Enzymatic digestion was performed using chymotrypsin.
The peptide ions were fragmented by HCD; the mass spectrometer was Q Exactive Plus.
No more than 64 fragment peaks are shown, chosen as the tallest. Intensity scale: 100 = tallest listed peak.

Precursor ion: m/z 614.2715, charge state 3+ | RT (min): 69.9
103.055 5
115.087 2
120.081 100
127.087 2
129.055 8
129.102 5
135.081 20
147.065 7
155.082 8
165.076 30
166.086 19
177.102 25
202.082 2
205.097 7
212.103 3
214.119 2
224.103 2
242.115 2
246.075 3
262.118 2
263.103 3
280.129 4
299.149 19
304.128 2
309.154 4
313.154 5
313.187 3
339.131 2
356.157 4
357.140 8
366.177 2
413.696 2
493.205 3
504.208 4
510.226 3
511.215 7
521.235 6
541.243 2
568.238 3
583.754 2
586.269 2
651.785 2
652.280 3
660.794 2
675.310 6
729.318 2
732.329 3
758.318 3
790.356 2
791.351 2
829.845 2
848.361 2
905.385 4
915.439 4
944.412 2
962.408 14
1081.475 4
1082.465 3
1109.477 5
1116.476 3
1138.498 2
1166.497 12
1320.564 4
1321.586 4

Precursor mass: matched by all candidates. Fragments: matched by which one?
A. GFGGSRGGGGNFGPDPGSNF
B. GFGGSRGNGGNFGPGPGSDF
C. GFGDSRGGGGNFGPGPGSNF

C, which is GFGDSRGGGGNFGPGPGSNF.

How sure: firm, 99%
Fragment matches: 166.086 y1, 280.129 y2, 521.235 y5, 675.310 y7, 732.329 y8, 790.356 y17²⁺, 205.097 b2, 262.118 b3, 791.351 b9, 848.361 b10, 962.408 b11, 1109.477 b12, 1166.497 b13, 583.754 b13²⁺, 1320.564 b15, 660.794 b15²⁺, 263.103 y2-NH3, 504.208 y5-NH3, 651.785 b15-H2O²⁺, 652.280 b15-NH3²⁺, 729.318 b17-NH3²⁺, 829.845 b19-NH3²⁺, 177.102 a2, 1081.475 a12, 1138.498 a13, 127.087 internal GP-CO, 155.082 internal GP, 202.082 internal SN, 212.103 internal GPG, 224.103 internal PGS-H2O, 242.115 internal PGS, 309.154 internal GPGP, 356.157 internal PGSN, 120.081 imm. F